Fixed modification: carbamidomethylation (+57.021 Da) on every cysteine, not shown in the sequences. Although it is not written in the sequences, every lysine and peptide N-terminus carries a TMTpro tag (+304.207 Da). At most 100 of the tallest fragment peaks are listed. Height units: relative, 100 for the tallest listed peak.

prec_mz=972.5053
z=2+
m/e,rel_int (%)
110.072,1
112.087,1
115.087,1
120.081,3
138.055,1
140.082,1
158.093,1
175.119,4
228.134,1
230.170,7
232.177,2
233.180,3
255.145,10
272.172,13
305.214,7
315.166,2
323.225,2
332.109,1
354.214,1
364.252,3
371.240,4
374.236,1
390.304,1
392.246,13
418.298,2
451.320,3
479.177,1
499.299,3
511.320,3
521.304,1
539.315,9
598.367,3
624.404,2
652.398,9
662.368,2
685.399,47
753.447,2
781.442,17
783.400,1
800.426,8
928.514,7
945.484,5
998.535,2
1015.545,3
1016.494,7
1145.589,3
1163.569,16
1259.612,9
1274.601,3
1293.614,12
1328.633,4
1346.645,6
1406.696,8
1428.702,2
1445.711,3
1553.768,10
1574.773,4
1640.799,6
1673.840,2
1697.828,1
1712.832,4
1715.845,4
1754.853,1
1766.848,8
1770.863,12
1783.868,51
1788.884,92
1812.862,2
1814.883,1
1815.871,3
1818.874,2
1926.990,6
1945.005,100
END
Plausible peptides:
1. SFLEFSEDSVQVPR (confidence 0.99)
PTMs: only the fixed ones
Molecular formula: C81[13C]7H135N19[15N]2O28
Monoisotopic mass: 1942.9961 Da
Precursor mass error: -0.0 ppm
Bonds covered: 13 of 13
Precursor neutral mass: 1942.996 Da
Stretches of unproven order: none
Ion assignments: 175.119 -> y1, 272.172 -> y2, 371.240 -> y3, 499.299 -> y4, 598.367 -> y5, 685.399 -> y6, 800.426 -> y7, 1016.494 -> y9, 1163.569 -> y10, 392.246 -> b1, 539.315 -> b2, 652.398 -> b3, 781.442 -> b4, 928.514 -> b5, 1015.545 -> b6, 1259.612 -> b8, 1346.645 -> b9, 1445.711 -> b10, 158.093 -> y1-NH3, 255.145 -> y2-NH3, 354.214 -> y3-NH3, 783.400 -> y7-NH3, 1274.601 -> y11-H2O, 521.304 -> b2-H2O, 1328.633 -> b9-H2O, 364.252 -> a1, 511.320 -> a2, 624.404 -> a3, 753.447 -> a4, 315.166 -> int SVQ, 332.109 -> int SED, 479.177 -> int FSED, 112.087 -> R-NH3 immonium, 120.081 -> F immonium, 305.214 -> whole tag

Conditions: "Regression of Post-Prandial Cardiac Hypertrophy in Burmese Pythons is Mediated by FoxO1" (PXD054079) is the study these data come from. Derived from Python bivittatus. Conditions of this sample: material: heart ventricle tissue; mixed: pooled feeding timepoints (TMT multiplex). Enzymatic digestion was performed using trypsin. Instrument | Q Exactive HF-X. Processing: isotope clusters collapsed and converted to charge 1; other peaks left as measured.